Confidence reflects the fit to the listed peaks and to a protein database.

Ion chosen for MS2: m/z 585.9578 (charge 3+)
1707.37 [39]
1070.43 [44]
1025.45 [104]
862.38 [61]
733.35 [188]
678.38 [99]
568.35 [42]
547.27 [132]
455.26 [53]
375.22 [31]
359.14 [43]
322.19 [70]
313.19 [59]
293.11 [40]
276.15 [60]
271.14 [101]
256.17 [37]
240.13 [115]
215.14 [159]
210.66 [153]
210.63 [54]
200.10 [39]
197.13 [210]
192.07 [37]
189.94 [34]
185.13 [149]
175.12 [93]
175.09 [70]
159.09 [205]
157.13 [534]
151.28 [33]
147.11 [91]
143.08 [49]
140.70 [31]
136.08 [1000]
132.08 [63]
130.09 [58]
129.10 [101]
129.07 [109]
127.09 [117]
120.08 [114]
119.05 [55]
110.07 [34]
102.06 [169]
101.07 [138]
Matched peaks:
| m/z | ion |
|---|---|
| 147.11 | y1 |
| 276.15 | y2 |
| 375.22 | y3 |
| 547.27 | y5 |
| 733.35 | y6 |
| 862.38 | y7 |
| 1025.45 | y8 |
| 185.13 | b2 |
| 256.17 | b3 |
| 455.26 | b5 |
| 568.35 | b6 |
| 129.10 | y1-H2O |
| 130.09 | y1-NH3 |
| 157.13 | a2 |
| 143.08 | internal-AA |
| 200.10 | internal-AQ |
| 271.14 | internal-AAQ |
| 293.11 | internal-YE |
| 313.19 | internal-AQL |
| 101.07 | imm Q |
| 102.06 | imm E |
| 136.08 | imm Y |
| 159.09 | imm W |
Best candidate: AIAAQLYYEWGDVEK (confidence 99%)
Modified residues: none | Formula: C82H118N18O25 | Theoretical neutral mass: 1754.8516 Da | Error: +0.0 ppm | Explained intensity: 66% | Bond coverage: 11 of 14 | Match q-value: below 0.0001 | Source protein: TPR repeat-containing protein YpiA (ypiA, P54389) | Precursor neutral mass: 1754.852 Da | Order not fixed by the main ion series: A1-I2, A4-Q5, G11-D12

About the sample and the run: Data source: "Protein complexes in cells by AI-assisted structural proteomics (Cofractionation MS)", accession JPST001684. This sample is of Bacillus subtilis subsp. subtilis str. 168 origin. Sample conditions: strain: 168. Protein cleavage by trypsin. Which instrument? Q Exactive.